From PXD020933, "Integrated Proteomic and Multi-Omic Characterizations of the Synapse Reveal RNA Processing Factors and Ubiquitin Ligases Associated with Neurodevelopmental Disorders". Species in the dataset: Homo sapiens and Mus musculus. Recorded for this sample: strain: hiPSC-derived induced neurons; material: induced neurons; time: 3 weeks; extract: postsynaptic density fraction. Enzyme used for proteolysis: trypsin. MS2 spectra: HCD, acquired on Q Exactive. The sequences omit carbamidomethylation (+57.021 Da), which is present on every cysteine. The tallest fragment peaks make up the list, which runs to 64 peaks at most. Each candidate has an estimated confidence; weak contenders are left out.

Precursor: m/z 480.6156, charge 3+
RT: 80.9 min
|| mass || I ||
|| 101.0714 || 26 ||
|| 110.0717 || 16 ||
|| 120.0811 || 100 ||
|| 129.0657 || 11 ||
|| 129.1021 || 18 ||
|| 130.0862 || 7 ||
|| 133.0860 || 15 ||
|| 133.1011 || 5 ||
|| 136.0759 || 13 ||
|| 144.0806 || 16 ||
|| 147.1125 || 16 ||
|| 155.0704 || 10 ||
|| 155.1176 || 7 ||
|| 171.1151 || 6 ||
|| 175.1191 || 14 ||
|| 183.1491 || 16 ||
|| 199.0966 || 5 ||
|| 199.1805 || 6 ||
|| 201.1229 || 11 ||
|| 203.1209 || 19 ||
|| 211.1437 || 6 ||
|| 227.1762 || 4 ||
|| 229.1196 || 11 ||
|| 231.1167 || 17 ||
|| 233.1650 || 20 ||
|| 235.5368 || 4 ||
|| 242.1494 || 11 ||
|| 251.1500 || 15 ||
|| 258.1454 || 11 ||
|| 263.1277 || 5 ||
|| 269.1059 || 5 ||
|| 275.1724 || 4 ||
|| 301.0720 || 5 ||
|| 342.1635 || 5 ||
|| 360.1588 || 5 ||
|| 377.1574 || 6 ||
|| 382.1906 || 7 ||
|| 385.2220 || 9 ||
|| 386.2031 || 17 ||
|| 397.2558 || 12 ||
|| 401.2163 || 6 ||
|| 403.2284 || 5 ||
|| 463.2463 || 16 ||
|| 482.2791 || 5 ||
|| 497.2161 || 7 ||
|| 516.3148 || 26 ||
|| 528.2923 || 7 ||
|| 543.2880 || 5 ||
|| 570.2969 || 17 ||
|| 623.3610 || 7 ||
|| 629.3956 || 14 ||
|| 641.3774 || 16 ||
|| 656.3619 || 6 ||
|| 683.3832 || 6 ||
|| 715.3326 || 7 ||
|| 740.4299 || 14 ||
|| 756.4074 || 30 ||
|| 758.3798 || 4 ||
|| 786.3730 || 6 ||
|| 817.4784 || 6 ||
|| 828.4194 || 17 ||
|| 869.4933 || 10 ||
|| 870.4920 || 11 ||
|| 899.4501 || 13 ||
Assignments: 147.1125 y1 +K, 275.1724 y2 +Q, 403.2284 y3 +Q, 516.3148 y4 +L, 629.3956 y5 +I, 231.1167 b2 +VM, 360.1588 b3 +E, 570.2969 b5 +PI, 683.3832 b6 +L, 129.1021 y1-H2O, 130.0862 y1-NH3, 258.1454 y2-NH3, 385.2220 y3-H2O, 386.2031 y3-NH3, 740.4299 y6-NH3, 203.1209 a2, 101.0714 immonium Q
Assignment: VMEPILQILQQK - 99%
Monoisotopic mass: 1438.8218 Da
Precursor error: +2.2 ppm
Share of listed intensity explained: 30%
Probably mixed in: AGDLRDTGIFLDLMHLK [z=4] - 129.0657 b2, 397.2558 y3, 641.3774 y5, 756.4074 y6, 786.3730 b8, 869.4933 y7